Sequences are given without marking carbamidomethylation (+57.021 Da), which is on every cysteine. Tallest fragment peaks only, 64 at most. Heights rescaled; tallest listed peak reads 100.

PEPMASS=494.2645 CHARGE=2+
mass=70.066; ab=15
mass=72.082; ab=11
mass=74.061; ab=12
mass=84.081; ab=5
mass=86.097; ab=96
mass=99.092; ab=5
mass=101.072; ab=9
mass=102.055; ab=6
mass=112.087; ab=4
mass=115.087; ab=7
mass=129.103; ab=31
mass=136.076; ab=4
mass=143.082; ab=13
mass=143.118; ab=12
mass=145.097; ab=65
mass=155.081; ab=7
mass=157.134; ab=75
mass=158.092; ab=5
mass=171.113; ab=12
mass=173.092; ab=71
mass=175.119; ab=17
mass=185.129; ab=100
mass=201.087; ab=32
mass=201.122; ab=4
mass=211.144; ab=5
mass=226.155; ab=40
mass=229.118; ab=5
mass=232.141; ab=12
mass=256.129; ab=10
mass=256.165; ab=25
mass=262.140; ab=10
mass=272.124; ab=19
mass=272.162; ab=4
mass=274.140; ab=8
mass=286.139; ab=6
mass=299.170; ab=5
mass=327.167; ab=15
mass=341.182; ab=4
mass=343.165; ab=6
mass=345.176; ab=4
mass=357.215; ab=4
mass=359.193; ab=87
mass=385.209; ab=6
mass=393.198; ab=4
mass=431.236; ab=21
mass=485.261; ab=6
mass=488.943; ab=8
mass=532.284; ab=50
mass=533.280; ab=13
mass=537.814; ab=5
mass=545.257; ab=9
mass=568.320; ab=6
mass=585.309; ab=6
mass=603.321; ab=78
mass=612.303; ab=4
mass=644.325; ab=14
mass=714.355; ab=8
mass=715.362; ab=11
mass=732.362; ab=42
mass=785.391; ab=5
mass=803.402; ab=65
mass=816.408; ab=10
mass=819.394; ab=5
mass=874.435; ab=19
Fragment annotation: 175.119 is y1 +R; 232.141 is y2 +G; 431.236 is y4 +AQ; 532.284 is y5 +T; 603.321 is y6 +A; 732.362 is y7 +E; 803.402 is y8 +A; 874.435 is y9 +A; 185.129 is b2 +LA; 256.165 is b3 +A; 385.209 is b4 +E; 158.092 is y1-NH3; 585.309 is y6-H2O; 714.355 is y7-H2O; 785.391 is y8-H2O; 393.198 is y8-H2O^2; 157.134 is a2; 357.215 is a4; 485.261 is precursor-H2O^2; 115.087 is int AA-CO; 143.082 is int AA; 201.087 is int AE; 272.124 is int AAE; 74.061 is immonium T; 86.097 is immonium L/I; 101.072 is immonium Q; 102.055 is immonium E; 112.087 is immonium R-NH3
What it could be: {"LAAEATAQGR": "firm"}
Formula: C40H70N14O15 | Calculated mass: 986.5145 Da | Precursor error: -0.1 ppm | Matched intensity: 58% | Bond coverage: 8 of 9 | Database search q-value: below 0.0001 | Protein: DAGKc domain-containing protein (FRAAL6079, Q0RCX1) | Residues: 64-73 | Observed mass: 986.514 Da | Order not shown by the fragments: A7-Q8
Apparently also in the isolation window: TATAVADPKD, 2+, precursor 494.75. Ions: 173.092 is b2; 262.140 is y2; 274.140 is b3; 345.176 is b4; 359.193 is y3; 545.257 is y5; 644.325 is y6; 715.362 is y7; 816.408 is y8

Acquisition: Sample: Frankia alni ACN14a. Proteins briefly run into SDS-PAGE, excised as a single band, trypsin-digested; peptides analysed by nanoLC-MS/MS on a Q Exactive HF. Sample conditions: strain: ACN14a. Digested with trypsin.